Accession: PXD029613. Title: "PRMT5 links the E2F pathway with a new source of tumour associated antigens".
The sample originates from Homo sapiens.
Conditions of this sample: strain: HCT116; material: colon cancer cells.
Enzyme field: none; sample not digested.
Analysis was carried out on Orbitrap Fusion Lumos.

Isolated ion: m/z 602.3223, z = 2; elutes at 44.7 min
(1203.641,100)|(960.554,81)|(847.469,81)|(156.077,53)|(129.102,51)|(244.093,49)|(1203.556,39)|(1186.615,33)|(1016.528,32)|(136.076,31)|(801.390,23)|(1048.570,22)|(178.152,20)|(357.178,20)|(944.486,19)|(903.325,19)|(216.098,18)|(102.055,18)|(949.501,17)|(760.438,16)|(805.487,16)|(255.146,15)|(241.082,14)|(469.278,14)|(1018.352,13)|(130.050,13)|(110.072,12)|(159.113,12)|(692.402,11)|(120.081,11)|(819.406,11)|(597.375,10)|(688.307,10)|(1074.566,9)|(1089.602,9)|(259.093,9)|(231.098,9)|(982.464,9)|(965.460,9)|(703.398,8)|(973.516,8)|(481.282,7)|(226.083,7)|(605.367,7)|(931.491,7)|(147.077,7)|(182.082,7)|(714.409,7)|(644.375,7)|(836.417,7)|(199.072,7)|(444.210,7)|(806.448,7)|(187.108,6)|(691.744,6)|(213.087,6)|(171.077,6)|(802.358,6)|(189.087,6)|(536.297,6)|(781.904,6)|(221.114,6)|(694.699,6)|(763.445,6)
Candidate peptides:
1. NELSYKTIVH [high, 99%]
Modified residues: none | Formula: C54H86N14O17 | Calculated mass: 1202.6295 Da | Bond coverage: 9 of 9 | Organism: Homo sapiens | Neutral mass: 1202.630 Da | Order taken from the database: none
Fragment assignments: {"156.08": "y1", "255.15": "y2", "469.28": "y4", "597.38": "y5", "760.44": "y6", "847.47": "y7", "960.55": "y8", "1089.60": "y9", "244.09": "b2", "357.18": "b3", "444.21": "b4", "836.42": "b7", "949.50": "b8", "1048.57": "b9", "536.30": "y9-18^2", "226.08": "b2-18", "931.49": "b8-18", "216.10": "a2", "1203.64": "parent", "102.06": "E immonium", "110.07": "H immonium", "136.08": "Y immonium"}